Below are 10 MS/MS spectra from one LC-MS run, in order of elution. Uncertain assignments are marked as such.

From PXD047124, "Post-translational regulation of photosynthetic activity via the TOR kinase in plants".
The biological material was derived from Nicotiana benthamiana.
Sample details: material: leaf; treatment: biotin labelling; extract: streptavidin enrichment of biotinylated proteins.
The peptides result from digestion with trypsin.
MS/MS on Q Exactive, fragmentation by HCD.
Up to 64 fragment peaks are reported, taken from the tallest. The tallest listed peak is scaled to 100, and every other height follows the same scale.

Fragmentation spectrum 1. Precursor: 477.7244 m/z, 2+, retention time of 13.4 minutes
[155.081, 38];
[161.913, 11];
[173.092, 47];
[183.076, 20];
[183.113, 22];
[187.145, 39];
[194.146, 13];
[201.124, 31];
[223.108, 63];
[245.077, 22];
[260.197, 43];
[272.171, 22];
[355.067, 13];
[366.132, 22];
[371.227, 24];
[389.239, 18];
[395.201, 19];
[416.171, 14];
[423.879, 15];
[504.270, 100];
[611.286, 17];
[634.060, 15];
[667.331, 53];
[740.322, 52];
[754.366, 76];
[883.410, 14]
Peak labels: none
Peptide call: not identified

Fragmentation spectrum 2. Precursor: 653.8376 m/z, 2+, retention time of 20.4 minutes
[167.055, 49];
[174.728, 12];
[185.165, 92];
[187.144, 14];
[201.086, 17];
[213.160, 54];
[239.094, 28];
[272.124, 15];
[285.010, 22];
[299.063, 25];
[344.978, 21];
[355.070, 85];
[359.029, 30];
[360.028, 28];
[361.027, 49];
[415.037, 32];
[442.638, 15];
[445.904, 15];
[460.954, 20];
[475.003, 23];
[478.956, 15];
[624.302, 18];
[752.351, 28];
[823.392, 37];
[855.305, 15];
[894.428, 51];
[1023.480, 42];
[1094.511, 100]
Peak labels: a2 at 185.165, internal AE at 201.086, b2 at 213.160, internal AEA at 272.124, y5 at 624.302, y6 at 752.351, y7 at 823.392, y8 at 894.428, y9 at 1023.480, y10 at 1094.511
Peptide call: VLAEAAQSQ(deam)FNK - 0.50 / VLAEAAQSQFN(deam)K - 0.45
The doubt is over which residue is modified.

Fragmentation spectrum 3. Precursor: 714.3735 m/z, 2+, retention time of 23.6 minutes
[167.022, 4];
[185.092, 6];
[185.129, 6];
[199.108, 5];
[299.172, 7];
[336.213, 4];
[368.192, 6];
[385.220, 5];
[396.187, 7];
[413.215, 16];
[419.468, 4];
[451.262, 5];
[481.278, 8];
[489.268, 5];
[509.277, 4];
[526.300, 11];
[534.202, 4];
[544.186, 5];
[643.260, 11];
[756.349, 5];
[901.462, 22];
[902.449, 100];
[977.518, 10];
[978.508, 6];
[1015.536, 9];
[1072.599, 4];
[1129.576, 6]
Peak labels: internal PS at 185.092, b2 at 185.129, b3 at 299.172, a4 at 385.220, b4-NH3 at 396.187, b4 at 413.215, b5-NH3 at 509.277, b5 at 526.300, internal PSDQ(deam)D at 544.186, internal PSDQ(deam)DV at 643.260, y8 at 902.449, y9 at 1015.536, y10 at 1129.576
Peptide call: IANNLPSDQ(deam)DVIK - 0.75 / none of these - 0.25

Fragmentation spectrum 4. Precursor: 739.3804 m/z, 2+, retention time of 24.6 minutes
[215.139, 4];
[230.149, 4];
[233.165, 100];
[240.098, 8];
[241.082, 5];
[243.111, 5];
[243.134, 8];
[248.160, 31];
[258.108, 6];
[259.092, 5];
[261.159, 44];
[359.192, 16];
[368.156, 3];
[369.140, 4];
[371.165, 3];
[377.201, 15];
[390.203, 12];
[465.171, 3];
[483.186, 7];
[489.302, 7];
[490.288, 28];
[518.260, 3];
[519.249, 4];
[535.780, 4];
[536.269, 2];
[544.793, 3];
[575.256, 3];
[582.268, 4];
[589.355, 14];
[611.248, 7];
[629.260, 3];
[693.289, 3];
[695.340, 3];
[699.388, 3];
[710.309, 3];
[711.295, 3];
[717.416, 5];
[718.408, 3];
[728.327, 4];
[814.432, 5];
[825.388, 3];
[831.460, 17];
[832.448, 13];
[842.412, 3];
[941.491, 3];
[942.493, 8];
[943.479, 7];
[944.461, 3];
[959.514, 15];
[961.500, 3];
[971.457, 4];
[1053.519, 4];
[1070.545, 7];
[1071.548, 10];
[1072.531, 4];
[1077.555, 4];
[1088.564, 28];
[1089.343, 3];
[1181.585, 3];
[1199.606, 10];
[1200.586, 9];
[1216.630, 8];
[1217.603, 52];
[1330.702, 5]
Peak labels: internal LE-CO at 215.139, y2-H2O at 230.149, a2 at 233.165, internal EQ(deam)-H2O at 241.082, internal QN at 243.111, internal LE at 243.134, y2 at 248.160, internal Q(deam)Q at 258.108, internal EQ(deam) at 259.092, b2 at 261.159, y3-H2O at 359.192, internal QNQ at 371.165, y3 at 377.201, b3 at 390.203, y4 at 490.288, b4 at 519.249, y9-H2O++ at 535.780, y9-NH3++ at 536.269, y9++ at 544.793, y5 at 589.355, y6 at 717.416, y7-NH3 at 814.432, y7 at 831.460, y8-H2O at 941.491, y8-NH3 at 942.493, y8 at 959.514, b8-NH3 at 971.457, y9-H2O at 1070.545, y9-NH3 at 1071.548, y9 at 1088.564, y10-H2O at 1199.606, y10-NH3 at 1200.586, y10 at 1217.603, y11 at 1330.702
Peptide call: FLEQ(deam)QNQVLETK - 0.90
Calculated mass: 1476.7460 Da | Backbone bonds with an ion: 10 of 11 | Residues whose order the peaks leave open: T11-K12

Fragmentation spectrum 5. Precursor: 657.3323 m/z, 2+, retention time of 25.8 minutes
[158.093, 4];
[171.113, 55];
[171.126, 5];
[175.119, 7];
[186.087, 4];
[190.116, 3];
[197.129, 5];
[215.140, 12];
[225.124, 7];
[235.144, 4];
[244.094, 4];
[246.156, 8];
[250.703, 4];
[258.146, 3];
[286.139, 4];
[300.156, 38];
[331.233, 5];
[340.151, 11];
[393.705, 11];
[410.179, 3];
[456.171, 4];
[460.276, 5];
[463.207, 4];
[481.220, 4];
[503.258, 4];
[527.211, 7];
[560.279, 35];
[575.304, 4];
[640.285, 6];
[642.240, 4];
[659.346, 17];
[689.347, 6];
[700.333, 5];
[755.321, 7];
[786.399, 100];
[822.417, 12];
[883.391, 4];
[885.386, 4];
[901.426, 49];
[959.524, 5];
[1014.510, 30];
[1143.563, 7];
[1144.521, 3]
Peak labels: b2 at 171.113, b3 at 300.156, y3 at 331.233, y7++ at 393.705, internal PNN(deam)E at 456.171, y4 at 460.276, internal PNN(deam)EA at 527.211, y5 at 575.304, y6 at 689.347, y7 at 786.399, y8 at 901.426, y9 at 1014.510
Peptide call: GLEIDPNN(deam)EALK - 0.95
Calculated mass: 1312.6511 Da | Backbone bonds with an ion: 8 of 11 | Residues whose order the peaks leave open: G1-L2, A10-K12

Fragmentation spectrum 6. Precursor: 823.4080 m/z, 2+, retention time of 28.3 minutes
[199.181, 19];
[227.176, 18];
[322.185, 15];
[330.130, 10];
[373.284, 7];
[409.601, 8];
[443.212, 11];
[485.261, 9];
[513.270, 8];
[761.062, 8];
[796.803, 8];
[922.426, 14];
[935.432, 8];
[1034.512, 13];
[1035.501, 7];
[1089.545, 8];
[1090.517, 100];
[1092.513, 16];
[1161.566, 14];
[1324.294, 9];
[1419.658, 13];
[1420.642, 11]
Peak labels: a2 at 199.181, b2 at 227.176, y2 at 322.185, internal EEA at 330.130, internal IEEA at 443.212, b4 at 485.261, y8 at 922.426, y10 at 1090.517
Peptide call: IIEEAPAPN(deam)VSSDFR - 0.80 / none of these - 0.20

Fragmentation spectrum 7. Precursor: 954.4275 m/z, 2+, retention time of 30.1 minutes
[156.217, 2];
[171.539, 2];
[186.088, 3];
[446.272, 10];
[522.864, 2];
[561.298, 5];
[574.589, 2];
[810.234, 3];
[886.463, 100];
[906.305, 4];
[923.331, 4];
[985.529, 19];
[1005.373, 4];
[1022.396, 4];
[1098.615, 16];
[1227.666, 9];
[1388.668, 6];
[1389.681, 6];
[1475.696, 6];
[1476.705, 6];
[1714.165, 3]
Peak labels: none
Peptide call: no peptide assigned

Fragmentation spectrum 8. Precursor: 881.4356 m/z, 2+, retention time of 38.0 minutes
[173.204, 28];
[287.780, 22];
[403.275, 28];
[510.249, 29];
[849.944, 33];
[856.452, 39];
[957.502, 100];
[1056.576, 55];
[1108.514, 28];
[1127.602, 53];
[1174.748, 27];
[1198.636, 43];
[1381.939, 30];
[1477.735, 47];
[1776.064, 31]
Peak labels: y8 at 856.452, y9 at 957.502, y10 at 1056.576, y11 at 1127.602, y12 at 1198.636
Peptide call: DGIDYAAVTVQ(deam)LPGGER - 0.80 / none of these - 0.20

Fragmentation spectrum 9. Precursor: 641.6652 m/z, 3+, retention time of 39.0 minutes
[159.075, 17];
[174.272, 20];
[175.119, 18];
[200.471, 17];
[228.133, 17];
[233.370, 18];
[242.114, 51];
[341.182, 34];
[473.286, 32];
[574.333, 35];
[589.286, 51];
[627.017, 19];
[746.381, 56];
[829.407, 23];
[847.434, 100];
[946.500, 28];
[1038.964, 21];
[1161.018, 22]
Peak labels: b2 at 159.075, y1 at 175.119, internal GAV at 228.133, b3-H2O at 242.114, b4-H2O at 341.182, y5 at 473.286, y6 at 574.333, y8 at 746.381, y9 at 847.434, y10 at 946.500
Peptide call: GTTVLAEFSAVTGN(deam)TGAVAR - 0.90
Calculated mass: 1921.9745 Da | Backbone bonds with an ion: 7 of 19 | Residues whose order the peaks leave open: G1-T2, T3-A10, G13-N14, G16-A19

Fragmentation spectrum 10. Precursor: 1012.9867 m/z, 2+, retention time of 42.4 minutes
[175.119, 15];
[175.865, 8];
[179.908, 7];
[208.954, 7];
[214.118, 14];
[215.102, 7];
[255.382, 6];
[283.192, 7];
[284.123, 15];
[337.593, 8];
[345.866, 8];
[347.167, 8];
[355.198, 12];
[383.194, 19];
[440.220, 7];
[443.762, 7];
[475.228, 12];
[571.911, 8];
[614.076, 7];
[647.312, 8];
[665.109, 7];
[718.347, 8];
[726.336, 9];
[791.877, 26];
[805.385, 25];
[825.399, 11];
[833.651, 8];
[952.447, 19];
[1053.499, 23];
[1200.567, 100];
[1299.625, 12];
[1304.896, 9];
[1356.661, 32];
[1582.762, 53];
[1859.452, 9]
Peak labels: y1 at 175.119, b2 at 215.102, internal PEG at 284.123, y3 at 347.167, internal PEGV at 383.194, y5 at 475.228, y7 at 647.312, y8 at 718.347, b7 at 726.336, y16++ at 791.877, y9 at 805.385, b8 at 825.399, y10 at 952.447, y11 at 1053.499, y12 at 1200.567, y13 at 1299.625, y14 at 1356.661, y16 at 1582.762
Peptide call: VN(deam)LDPEGVFTFSATAGAGDR - 0.85 / VNLDPEGVFTFSATAGAGDR picked at isotope +1 - 0.05
The 1 Da shift has two readings: isotope or deamidation.
Calculated mass: 2023.9487 Da | Backbone bonds with an ion: 13 of 19 | Residues whose order the peaks leave open: V1-N2, L3-D4, P5-E6, T14-A15, G16-A17, G18-D19